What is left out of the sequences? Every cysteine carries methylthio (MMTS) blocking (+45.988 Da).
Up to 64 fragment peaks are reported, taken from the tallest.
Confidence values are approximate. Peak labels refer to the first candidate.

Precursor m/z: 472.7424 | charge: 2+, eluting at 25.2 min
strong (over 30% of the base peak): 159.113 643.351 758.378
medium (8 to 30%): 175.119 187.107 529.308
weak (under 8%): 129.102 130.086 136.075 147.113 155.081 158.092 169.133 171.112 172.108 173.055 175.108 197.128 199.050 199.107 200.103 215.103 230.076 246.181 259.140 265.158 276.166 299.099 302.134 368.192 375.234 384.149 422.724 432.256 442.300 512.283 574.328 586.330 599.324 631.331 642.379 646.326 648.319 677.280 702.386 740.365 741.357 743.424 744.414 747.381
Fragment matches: 155.081 -> internal-GP; 158.092 -> y(1)-NH3; 159.113 -> a(2); 173.055 -> internal-DG; 175.119 -> y(1); 187.107 -> b(2); 215.103 -> internal-VD; 230.076 -> internal-DGG; 259.140 -> y(2)-NH3; 265.158 -> y(5)²⁺; 276.166 -> y(2); 302.134 -> b(3); 375.234 -> y(3); 432.256 -> y(4); 512.283 -> y(5)-NH3; 529.308 -> y(5); 586.330 -> y(6); 643.351 -> y(7); 740.365 -> y(8)-H2O; 741.357 -> y(8)-NH3; 758.378 -> y(8)
Peptide matches: {"SVDGGPGVTR": "99%"}
Calculated mass: 943.4723 Da | Precursor error: -2.2 ppm | Backbone bonds with an ion: 8 of 9 | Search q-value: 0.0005 | Neutral mass: 943.470 Da

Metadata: Biological source: Marchantia polymorpha. The protease used was trypsin. For these measurements the instrument was Orbitrap Exploris 480 and fragmentation was done by HCD.